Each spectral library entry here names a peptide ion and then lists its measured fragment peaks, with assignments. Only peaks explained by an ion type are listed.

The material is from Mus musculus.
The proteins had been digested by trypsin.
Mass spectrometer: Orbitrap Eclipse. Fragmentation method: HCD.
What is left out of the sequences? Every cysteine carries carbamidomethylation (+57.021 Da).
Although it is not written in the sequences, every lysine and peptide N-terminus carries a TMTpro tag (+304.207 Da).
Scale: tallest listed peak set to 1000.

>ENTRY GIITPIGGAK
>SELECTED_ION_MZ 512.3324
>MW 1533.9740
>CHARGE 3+
m/z       Height    Ion
=============================
183.149   418       int. PI-CO
211.144   45        int. PI
268.166   91        int. PIG
305.214   61        tag ion
362.236   133       b1
423.772   58        y6++
447.325   125       a2
451.320   446       y1
475.320   665       b2
522.358   94        y2
560.410   61        a3
579.379   244       y3
588.404   501       b3
636.400   1000      y4
671.442   425       b4-H2O
689.452   565       b4
749.484   136       y5
846.538   89        y6
ID confidence: confident, 99%

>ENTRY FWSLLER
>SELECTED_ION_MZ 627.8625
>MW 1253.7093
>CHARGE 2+
m/z       Height    Ion
=============================
120.081   217       imm F
158.092   112       y1-NH3
159.092   646       imm W
175.119   1000      y1
287.135   146       y2-NH3
305.214   126       tag ion
400.220   148       y3-NH3
417.246   109       y3
424.288   190       a1
452.283   374       b1
530.330   112       y4
617.363   150       y5
638.361   176       b2
707.384   237       b3-H2O
725.395   525       b3
803.442   180       y6
820.469   135       b4-H2O
838.479   298       b4
ID confidence: confident, 98%